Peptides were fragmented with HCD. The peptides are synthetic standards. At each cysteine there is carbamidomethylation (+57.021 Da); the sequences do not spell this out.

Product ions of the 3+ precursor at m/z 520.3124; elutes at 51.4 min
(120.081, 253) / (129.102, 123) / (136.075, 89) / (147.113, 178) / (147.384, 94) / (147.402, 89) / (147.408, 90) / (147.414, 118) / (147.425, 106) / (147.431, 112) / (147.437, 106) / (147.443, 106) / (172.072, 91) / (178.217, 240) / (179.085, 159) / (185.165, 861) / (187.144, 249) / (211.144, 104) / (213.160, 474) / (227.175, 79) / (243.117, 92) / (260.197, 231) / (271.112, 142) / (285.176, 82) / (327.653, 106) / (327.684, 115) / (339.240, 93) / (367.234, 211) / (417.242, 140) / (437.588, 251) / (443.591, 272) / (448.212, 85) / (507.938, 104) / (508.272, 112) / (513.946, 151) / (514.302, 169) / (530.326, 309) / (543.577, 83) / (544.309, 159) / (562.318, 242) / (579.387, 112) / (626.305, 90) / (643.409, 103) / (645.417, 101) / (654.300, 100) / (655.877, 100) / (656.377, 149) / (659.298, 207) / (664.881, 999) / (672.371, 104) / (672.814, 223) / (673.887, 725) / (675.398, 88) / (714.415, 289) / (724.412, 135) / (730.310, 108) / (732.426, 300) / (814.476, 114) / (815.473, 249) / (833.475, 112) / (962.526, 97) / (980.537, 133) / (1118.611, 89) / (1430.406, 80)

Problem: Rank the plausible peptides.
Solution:
- LVPLGVFTGLSNLTK [98%]

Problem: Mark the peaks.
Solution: {"immonium F": 120.081, "y1-H2O": 129.102, "y1": 147.113, "a2": 185.165, "internal PL": 211.144, "b2": 213.160, "internal VPLG": 367.234, "y8++": 417.242, "p-H2O+++": 514.302, "y5-H2O": 544.309, "y5": 562.318, "b6": 579.387, "y13-H2O++": 664.881, "y13++": 673.887, "y6": 675.398, "y7-H2O": 714.415, "y7": 732.426, "y8-H2O": 815.473, "y8": 833.475, "y9-H2O": 962.526, "y9": 980.537, "y11-H2O": 1118.611}

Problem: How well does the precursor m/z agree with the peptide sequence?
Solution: From the calculated m/z, 520.3116, an error of +1.5 ppm follows.